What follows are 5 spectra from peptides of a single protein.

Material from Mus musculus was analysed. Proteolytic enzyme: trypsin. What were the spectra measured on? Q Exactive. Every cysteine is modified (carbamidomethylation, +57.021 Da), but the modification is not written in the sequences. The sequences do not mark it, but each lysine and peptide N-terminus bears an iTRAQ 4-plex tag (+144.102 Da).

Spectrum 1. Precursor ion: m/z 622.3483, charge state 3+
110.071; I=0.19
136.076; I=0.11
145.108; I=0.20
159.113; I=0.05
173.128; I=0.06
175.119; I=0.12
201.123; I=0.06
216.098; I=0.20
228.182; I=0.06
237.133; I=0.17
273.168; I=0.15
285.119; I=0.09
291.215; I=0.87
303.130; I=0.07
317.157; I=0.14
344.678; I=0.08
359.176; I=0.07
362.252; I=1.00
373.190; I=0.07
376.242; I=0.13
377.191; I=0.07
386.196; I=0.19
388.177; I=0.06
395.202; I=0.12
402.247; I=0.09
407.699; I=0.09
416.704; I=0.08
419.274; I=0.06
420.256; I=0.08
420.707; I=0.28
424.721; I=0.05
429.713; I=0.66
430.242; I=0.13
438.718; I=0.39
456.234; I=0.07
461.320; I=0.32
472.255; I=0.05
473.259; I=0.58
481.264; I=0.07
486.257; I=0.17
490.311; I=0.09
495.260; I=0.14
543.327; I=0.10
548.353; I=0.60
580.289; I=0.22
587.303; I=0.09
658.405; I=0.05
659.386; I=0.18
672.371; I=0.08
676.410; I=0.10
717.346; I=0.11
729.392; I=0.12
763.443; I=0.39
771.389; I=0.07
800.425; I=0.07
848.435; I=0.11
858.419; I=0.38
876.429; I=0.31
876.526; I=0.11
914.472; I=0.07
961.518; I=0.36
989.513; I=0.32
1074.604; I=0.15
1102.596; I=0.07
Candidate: RGN[+0.9840]NTTSLLSQSVAK
Confidence in the match: 0.98
Peak annotations: 145.108: tag ion, 173.128: int SL-CO, 201.123: int SL, 216.098: int NT, 237.133: b3 2+, 285.119: int SQS-H2O, 291.215: y1, 303.130: int SQS, 344.678: b5 2+, 362.252: y2, 386.196: b6-H2O 2+, 395.202: b6 2+, 429.713: b7-H2O 2+, 438.718: b7 2+, 456.234: b3-NH3, 461.320: y3, 473.259: b3, 486.257: b8-H2O 2+, 495.260: b8 2+, 548.353: y4, 587.303: b4, 658.405: y5-H2O, 659.386: y5-NH3, 676.410: y5, 763.443: y6, 771.389: b6-H2O, 848.435: a7, 858.419: b7-H2O, 876.429: b7, 876.526: y7, 961.518: a8, 989.513: b8, 1074.604: a9, 1102.596: b9

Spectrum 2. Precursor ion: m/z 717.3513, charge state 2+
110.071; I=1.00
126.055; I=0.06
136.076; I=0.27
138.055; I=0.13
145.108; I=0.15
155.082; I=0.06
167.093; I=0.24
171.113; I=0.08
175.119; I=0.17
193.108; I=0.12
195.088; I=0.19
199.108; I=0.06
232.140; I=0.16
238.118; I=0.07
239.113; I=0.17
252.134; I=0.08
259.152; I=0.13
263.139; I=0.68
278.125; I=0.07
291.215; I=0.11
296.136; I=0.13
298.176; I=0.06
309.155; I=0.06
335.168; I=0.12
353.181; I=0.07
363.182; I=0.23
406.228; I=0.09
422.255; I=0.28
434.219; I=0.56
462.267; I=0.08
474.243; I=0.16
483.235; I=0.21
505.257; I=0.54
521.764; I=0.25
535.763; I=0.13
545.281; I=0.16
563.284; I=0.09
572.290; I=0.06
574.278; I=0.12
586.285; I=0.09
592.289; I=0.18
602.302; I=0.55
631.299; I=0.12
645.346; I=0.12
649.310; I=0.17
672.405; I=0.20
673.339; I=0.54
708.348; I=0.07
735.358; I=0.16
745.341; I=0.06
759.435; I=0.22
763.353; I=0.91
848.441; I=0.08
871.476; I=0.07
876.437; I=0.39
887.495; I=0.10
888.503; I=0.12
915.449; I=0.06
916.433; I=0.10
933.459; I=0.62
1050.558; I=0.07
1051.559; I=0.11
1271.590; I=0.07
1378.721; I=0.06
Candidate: SMAASGNLGHTPF
Confidence in the match: 0.99
Peak annotations: 110.071: Imm-H, 145.108: tag ion, 167.093: int GH-CO, 171.113: int LG, 195.088: int GH, 199.108: int TP, 232.140: b1, 239.113: int HT, 263.139: y2, 278.125: int GHT-H2O, 296.136: int GHT, 363.182: b2, 406.228: a3, 434.219: b3, 483.235: y4-H2O, 505.257: b4, 535.763: b10 2+, 574.278: b5-H2O, 586.285: b11 2+, 592.289: b5, 631.299: b6-H2O, 649.310: b6, 708.348: p-H2O 2+, 735.358: a7, 745.341: b7-H2O, 763.353: b7, 848.441: a8, 876.437: b8, 915.449: b9-H2O, 916.433: b9-NH3, 933.459: b9

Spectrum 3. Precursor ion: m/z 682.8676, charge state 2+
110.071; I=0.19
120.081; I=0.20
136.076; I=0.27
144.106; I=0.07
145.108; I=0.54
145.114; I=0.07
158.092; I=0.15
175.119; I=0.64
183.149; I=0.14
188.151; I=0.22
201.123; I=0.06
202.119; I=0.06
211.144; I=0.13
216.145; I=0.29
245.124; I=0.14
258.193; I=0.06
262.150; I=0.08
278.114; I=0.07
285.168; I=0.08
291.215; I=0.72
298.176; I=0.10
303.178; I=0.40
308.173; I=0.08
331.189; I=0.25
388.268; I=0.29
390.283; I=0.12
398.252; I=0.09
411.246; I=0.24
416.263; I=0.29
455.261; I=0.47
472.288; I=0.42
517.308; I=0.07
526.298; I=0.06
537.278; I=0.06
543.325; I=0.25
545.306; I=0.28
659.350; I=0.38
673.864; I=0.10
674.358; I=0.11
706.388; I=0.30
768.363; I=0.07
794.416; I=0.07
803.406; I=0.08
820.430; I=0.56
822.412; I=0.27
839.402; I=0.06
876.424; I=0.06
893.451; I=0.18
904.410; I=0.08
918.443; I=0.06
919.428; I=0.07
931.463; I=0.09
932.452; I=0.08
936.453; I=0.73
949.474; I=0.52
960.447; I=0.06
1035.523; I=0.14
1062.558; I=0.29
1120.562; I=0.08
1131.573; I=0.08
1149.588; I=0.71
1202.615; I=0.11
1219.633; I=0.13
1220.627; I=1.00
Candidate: ASLENYAPLSR
Confidence in the match: 0.99
Peak annotations: 136.076: Imm-Y, 145.108: tag ion, 158.092: y1-NH3, 175.119: y1, 183.149: int PL-CO, 188.151: a1, 201.123: int SL, 211.144: int PL, 216.145: b1, 245.124: y2-NH3, 262.150: y2, 278.114: int NY, 285.168: b2-H2O, 298.176: int PLS, 303.178: b2, 388.268: a3, 398.252: b3-H2O, 416.263: b3, 455.261: y4-NH3, 472.288: y4, 517.308: a4, 526.298: y5-NH3, 543.325: y5, 545.306: b4, 659.350: b5, 673.864: p-H2O 2+, 674.358: p-NH3 2+, 706.388: y6, 794.416: a6, 803.406: y7-NH3, 820.430: y7, 822.412: b6, 876.424: b7-NH3, 893.451: b7, 931.463: y8-H2O, 932.452: y8-NH3, 949.474: y8, 1062.558: y9, 1131.573: y10-H2O, 1149.588: y10

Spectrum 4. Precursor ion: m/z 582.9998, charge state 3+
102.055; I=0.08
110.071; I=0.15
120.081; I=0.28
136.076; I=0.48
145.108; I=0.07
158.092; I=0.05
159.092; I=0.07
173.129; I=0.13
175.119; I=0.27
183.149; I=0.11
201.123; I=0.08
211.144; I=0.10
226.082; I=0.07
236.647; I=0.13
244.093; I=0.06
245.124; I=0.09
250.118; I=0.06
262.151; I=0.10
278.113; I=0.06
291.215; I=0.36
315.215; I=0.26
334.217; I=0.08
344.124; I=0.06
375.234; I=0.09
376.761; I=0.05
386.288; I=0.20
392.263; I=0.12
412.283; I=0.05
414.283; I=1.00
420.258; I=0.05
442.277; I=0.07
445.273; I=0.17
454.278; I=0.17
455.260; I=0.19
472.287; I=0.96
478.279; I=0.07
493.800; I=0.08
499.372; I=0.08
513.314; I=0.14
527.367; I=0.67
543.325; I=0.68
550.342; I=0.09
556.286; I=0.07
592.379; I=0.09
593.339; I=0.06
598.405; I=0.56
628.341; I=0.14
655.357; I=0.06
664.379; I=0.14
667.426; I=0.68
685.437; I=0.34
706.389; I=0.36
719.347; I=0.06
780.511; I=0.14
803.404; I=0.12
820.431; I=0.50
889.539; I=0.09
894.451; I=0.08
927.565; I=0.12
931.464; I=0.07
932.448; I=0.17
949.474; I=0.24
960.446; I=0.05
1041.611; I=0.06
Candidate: GLVIASLENYAPLSR
Confidence in the match: 0.99
Peak annotations: 102.055: Imm-E, 136.076: Imm-Y, 145.108: tag ion, 158.092: y1-NH3, 173.129: int SL-CO, 175.119: y1, 183.149: int PL-CO, 201.123: int SL, 211.144: int PL, 226.082: int EN-H2O, 236.647: y4 2+, 244.093: int EN, 245.124: y2-NH3, 250.118: int NY-CO, 262.151: y2, 278.113: int NY, 315.215: b2, 375.234: y3, 386.288: a3, 414.283: b3, 454.278: y4-H2O, 455.260: y4-NH3, 472.287: y4, 499.372: a4, 527.367: b4, 543.325: y5, 598.405: b5, 667.426: b6-H2O, 685.437: b6, 706.389: y6, 780.511: b7-H2O, 803.404: y7-NH3, 820.431: y7, 927.565: b8, 931.464: y8-H2O, 932.448: y8-NH3, 949.474: y8, 1041.611: b9

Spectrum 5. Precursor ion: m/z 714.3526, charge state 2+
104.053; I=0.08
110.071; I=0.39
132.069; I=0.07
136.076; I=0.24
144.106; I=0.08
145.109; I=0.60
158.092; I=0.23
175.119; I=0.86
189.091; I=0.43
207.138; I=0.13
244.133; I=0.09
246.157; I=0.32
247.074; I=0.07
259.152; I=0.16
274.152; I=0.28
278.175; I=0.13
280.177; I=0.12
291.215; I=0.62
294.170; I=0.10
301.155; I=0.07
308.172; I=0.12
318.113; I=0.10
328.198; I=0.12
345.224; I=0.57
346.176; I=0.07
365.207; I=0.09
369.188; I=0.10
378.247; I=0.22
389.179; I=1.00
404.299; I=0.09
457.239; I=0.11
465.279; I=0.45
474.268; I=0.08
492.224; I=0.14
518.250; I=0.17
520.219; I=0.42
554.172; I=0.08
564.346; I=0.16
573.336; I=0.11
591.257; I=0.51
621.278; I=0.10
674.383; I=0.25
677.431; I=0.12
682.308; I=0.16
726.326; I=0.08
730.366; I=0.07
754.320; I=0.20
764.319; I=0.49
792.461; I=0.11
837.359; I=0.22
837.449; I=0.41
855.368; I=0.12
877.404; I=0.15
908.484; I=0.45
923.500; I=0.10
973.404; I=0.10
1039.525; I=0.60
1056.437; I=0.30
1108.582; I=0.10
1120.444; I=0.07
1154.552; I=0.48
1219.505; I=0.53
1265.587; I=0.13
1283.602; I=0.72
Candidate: EN[+0.9840]MAYTVEGIR
Confidence in the match: 0.99
Peak annotations: 104.053: Imm-M, 136.076: Imm-Y, 145.109: tag ion, 158.092: y1-NH3, 175.119: y1, 246.157: a1, 247.074: int N[+0.9840]M, 274.152: b1, 318.113: int N[+0.9840]MA, 328.198: y3-NH3, 345.224: y3, 389.179: b2, 457.239: y4-NH3, 474.268: y4, 492.224: a3, 520.219: b3, 573.336: y5, 591.257: b4, 674.383: y6, 726.326: a5, 754.320: b5, 837.359: b6-H2O, 837.449: y7, 855.368: b6, 908.484: y8, 1039.525: y9, 1154.552: y10

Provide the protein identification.
Cytochrome b-c1 complex subunit 2, mitochondrial (Uqcrc2, Q9DB77).

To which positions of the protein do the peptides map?
GLVIASLENYAPLSR (46-60), ASLENYAPLSR (50-60), ENMAYTVEGIR (117-127), RGNNTTSLLSQSVAK (301-315), SMAASGNLGHTPF (437-449).

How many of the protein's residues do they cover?
In residues: 54 of 453, or 12%.